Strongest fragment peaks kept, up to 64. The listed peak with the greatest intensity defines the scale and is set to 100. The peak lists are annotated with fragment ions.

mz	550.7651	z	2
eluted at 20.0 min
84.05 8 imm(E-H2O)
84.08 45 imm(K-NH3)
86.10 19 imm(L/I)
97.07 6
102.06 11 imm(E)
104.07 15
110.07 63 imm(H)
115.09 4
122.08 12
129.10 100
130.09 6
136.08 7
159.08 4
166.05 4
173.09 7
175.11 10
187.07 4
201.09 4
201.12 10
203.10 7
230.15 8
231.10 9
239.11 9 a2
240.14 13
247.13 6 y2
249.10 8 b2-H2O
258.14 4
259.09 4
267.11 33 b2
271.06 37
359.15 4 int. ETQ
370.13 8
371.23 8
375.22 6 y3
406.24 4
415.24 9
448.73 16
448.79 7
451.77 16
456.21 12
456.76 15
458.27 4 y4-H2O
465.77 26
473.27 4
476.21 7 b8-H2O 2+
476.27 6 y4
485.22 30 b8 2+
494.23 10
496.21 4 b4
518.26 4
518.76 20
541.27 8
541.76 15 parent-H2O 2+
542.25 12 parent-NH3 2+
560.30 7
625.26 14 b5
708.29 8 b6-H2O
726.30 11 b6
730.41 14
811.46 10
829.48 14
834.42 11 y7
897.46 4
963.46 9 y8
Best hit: HETQETKDL
Posterior probability: 0.99
Could also be: none found
Modifications: none
Molecular formula: C45H73N13O19
Precursor mass error: +1.0 ppm
Backbone bonds with an ion: 7 of 8
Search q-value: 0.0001
Organism: Homo sapiens
Measured neutral mass: 1099.516 Da

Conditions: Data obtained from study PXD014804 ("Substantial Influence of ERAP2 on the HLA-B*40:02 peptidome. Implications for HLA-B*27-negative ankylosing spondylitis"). This one is from Homo sapiens. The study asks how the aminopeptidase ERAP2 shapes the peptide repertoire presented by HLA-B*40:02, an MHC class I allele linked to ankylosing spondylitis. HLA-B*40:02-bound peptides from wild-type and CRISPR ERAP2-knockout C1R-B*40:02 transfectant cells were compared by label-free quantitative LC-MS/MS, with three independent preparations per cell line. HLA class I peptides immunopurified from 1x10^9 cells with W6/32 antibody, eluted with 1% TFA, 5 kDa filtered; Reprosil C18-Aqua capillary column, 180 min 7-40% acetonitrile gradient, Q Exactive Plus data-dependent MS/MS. Digestion: none; peptides measured without protease treatment. Fragmentation type: HCD.